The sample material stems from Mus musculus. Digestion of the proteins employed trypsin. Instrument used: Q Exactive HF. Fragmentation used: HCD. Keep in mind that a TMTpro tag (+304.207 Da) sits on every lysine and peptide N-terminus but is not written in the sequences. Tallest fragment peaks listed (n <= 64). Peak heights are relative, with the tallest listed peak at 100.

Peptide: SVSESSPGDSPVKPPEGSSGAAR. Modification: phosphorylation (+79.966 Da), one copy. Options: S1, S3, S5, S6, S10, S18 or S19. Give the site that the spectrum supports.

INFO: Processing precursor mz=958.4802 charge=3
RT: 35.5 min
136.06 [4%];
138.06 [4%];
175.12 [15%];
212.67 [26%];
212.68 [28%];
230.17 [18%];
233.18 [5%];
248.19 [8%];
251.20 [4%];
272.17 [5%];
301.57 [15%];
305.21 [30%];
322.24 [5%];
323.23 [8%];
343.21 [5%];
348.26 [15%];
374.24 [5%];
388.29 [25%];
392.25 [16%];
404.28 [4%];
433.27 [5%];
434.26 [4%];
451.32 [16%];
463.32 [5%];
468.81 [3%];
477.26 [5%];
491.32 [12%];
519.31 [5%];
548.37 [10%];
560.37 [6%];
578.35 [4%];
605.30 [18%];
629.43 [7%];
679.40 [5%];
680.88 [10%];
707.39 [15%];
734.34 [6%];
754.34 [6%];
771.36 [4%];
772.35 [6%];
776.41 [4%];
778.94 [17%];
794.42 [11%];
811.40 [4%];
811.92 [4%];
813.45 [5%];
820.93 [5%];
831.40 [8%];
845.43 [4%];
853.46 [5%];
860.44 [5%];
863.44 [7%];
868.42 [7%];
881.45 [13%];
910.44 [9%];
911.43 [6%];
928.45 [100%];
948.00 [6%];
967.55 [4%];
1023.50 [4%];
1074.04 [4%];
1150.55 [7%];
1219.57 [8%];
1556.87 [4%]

Evidence: b6 at 881.45 and b9 at 1150.55. Fits S10. Does not fit S6. With the modification on S10 there is a fit to b5 at 794.42, b6 at 881.45 and b9 at 1150.55; with it on S5 there is not. The observation of b4 at 707.39, b5 at 794.42 and b6 at 881.45 is consistent with S10 and inconsistent with S3. So it is S10: SVSESSPGDS(+79.97)PVKPPEGSSGAAR.

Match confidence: 99%
Peaks accounted for: 175.12 [y1], 305.21 [intact tag], 392.25 [b1], 463.32 [a2], 491.32 [b2], 578.35 [b3], 605.30 [y7], 629.43 [internal-PVK], 679.40 [a4], 680.88 [y11 2+], 707.39 [b4], 734.34 [y8], 776.41 [b5-H2O], 778.94 [y13 2+], 794.42 [b5], 813.45 [y14-H3PO4 2+], 831.40 [y9], 853.46 [a6], 863.44 [b6-H2O], 881.45 [b6], 910.44 [y10-H2O], 911.43 [y10-NH3], 928.45 [y10], 948.00 [y17-H3PO4 2+], 1150.55 [b9], 1219.57 [b10-H3PO4], 1556.87 [y13]